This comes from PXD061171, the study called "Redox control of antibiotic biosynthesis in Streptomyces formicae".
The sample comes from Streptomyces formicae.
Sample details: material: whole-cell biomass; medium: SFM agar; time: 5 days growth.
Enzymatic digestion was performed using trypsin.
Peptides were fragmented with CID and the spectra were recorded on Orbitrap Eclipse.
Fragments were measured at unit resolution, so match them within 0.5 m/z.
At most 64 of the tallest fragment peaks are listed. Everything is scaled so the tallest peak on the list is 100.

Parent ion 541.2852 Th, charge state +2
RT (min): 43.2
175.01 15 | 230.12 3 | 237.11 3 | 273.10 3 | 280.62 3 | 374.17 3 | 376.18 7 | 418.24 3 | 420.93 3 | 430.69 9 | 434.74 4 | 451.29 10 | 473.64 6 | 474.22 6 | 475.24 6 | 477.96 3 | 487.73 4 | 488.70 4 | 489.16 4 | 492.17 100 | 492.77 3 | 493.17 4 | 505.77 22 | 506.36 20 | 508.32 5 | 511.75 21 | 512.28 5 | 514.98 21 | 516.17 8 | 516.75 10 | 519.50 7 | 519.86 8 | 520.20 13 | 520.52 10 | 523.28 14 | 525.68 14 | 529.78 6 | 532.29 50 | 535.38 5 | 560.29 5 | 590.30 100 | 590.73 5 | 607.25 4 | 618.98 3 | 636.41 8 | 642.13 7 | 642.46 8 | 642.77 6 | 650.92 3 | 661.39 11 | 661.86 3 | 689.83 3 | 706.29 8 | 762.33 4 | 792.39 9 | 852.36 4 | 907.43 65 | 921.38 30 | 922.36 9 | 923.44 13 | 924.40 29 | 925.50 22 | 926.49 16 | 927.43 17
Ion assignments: y1+ at 175.01 | y4+ at 492.17 | y5+ at 607.25 | y6+ at 706.29 | b1+ at 376.18 | b3+ at 590.30 | b4+ at 661.39 | b5+ at 792.39 | b6+ at 907.43 | y2-NH3+ at 273.10 | y4-H2O+ at 474.22 | precursor-H2O++ at 532.29
Peptide candidates:
- (+304.21)-AVDAMDR: almost certain, 99%
Elemental formula: C38[13C]7H77N11[15N]2O15S; Calculated mass: 1080.5558 Da; Error: +0.0 ppm; Intensity explained: 45%; Cleavages seen: 6 of 6; Protein's organism: Streptomyces formicae